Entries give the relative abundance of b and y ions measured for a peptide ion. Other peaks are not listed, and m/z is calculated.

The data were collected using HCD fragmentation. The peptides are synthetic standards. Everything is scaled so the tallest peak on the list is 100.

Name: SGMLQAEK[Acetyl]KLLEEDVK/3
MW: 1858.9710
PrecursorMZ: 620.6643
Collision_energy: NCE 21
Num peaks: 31
145.0608 3 b2
147.1128 6 y1
246.1812 18 y2
276.1013 25 b3
366.6924 9 y6²⁺
389.1853 15 b4
423.2344 3 y7²⁺
490.2508 13 y4
508.2657 80 b9²⁺
517.2439 9 b5
564.8077 64 b10²⁺
572.3346 9 y9²⁺
588.2810 6 b6
619.2933 73 y5
621.3497 52 b11²⁺
636.8559 16 y10²⁺
672.3745 56 y11²⁺
685.8710 10 b12²⁺
717.3236 6 b7
732.3774 100 y6
736.4037 86 y12²⁺
750.3923 3 b13²⁺
792.9458 81 y13²⁺
807.9058 13 b14²⁺
845.4615 18 y7
857.4400 3 b15²⁺
858.4661 18 y14²⁺
886.9767 8 y15²⁺
1015.5241 22 b9
1128.6082 12 b10
1241.6923 2 b11

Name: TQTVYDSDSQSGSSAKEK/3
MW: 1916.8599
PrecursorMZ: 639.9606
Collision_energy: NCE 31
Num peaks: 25
147.1128 9 y1
230.1135 65 b2
276.1554 9 y2
331.1612 14 b3
353.6901 2 y7²⁺
397.2061 2 y8²⁺
404.2504 8 y3
430.2296 4 b4
475.2875 4 y4
504.7515 8 y10²⁺
562.3195 8 y5
605.7809 14 y12²⁺
649.3515 9 y6
663.2944 24 y13²⁺
706.3730 23 y7
744.8260 86 y14²⁺
793.4050 46 y8
794.3603 43 y15²⁺
844.8841 100 y16²⁺
921.4636 7 y9
1008.4956 13 y10
1123.5226 7 y11
1210.5546 10 y12
1325.5815 12 y13
1488.6449 8 y14

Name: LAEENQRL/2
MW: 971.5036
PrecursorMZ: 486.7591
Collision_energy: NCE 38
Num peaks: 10
132.1019 17 y1
185.1284 38 b2
288.2030 10 y2
314.1711 4 b3
416.2616 14 y3
530.3045 42 y4
659.3471 59 y5
788.3897 100 y6
841.4163 5 b7
859.4268 86 y7

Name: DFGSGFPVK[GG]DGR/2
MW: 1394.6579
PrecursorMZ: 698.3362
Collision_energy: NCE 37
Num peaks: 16
175.1190 4 y1
232.1404 29 y2
263.1026 16 b2
320.1241 10 b3
347.1674 8 y3
393.2169 14 y6²⁺
407.1561 2 b4
464.1776 4 b5
466.7511 1 y7²⁺
589.3052 12 y4
688.3737 8 y5
785.4265 100 y6
932.4948 10 y7
989.5163 21 y8
1076.5483 8 y9
1133.5698 19 y10

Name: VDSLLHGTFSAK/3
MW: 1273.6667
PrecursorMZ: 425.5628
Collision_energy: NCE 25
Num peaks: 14
147.1128 5 y1
215.1026 12 b2
218.1499 2 y2
305.1819 2 y3
374.1928 16 y7²⁺
430.7349 14 y8²⁺
452.2504 1 y4
487.2769 6 y9²⁺
530.7929 50 y10²⁺
553.2980 2 y5
588.3064 100 y11²⁺
610.3195 19 y6
747.3784 19 y7
860.4625 6 y8